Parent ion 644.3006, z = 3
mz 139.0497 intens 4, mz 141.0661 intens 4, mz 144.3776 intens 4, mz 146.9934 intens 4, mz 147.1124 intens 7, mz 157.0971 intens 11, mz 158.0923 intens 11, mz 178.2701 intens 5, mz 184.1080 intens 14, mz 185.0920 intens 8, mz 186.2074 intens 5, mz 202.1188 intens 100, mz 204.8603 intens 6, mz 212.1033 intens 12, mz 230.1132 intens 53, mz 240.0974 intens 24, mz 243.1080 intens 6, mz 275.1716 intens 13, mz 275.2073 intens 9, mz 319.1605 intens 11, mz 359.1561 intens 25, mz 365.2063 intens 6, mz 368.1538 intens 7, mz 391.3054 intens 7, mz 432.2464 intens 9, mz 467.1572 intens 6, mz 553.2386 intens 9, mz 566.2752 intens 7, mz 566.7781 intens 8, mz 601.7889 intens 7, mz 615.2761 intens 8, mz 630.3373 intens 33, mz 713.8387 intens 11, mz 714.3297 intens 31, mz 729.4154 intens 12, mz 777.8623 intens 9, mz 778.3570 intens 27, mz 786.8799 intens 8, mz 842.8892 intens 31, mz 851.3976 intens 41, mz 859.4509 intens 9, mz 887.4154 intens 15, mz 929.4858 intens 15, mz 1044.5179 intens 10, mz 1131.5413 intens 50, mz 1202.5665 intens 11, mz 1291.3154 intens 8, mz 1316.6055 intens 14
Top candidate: [Carbamidomethyl]-TAEQQNASDAEVSHMKK (confidence 0.70)
Measured neutral mass: 1929.880 Da
Peak assignments:
mz 139.0497 intens 4 = ?, mz 141.0661 intens 4 = ?, mz 144.3776 intens 4 = ?, mz 146.9934 intens 4 = ?, mz 147.1124 intens 7 = y1+, mz 157.0971 intens 11 = ?, mz 158.0923 intens 11 = ?, mz 178.2701 intens 5 = ?, mz 184.1080 intens 14 = ?, mz 185.0920 intens 8 = ?, mz 186.2074 intens 5 = ?, mz 202.1188 intens 100 = a2+, mz 204.8603 intens 6 = ?, mz 212.1033 intens 12 = b2-H2O+, mz 230.1132 intens 53 = b2+, mz 240.0974 intens 24 = ?, mz 243.1080 intens 6 = QN internal, mz 275.1716 intens 13 = ?, mz 275.2073 intens 9 = y2+, mz 319.1605 intens 11 = ?, mz 359.1561 intens 25 = b3+, mz 365.2063 intens 6 = y6++, mz 368.1538 intens 7 = ?, mz 391.3054 intens 7 = ?, mz 432.2464 intens 9 = ?, mz 467.1572 intens 6 = ?, mz 553.2386 intens 9 = ?, mz 566.2752 intens 7 = y10++, mz 566.7781 intens 8 = y10++ isotope, mz 601.7889 intens 7 = y11++, mz 615.2761 intens 8 = b5+, mz 630.3373 intens 33 = y5+, mz 713.8387 intens 11 = y13-H2O++, mz 714.3297 intens 31 = y13-NH3++, mz 729.4154 intens 12 = y6+, mz 777.8623 intens 9 = y14-H2O++, mz 778.3570 intens 27 = y14-NH3++, mz 786.8799 intens 8 = y14++, mz 842.8892 intens 31 = y15-NH3++, mz 851.3976 intens 41 = y15++, mz 859.4509 intens 9 = ?, mz 887.4154 intens 15 = ?, mz 929.4858 intens 15 = y8+, mz 1044.5179 intens 10 = y9+, mz 1131.5413 intens 50 = y10+, mz 1202.5665 intens 11 = y11+, mz 1291.3154 intens 8 = ?, mz 1316.6055 intens 14 = y12+

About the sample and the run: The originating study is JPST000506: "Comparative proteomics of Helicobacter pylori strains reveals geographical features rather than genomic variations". Conditions of this sample: organism: Helicobacter pylori. Digest: trypsin.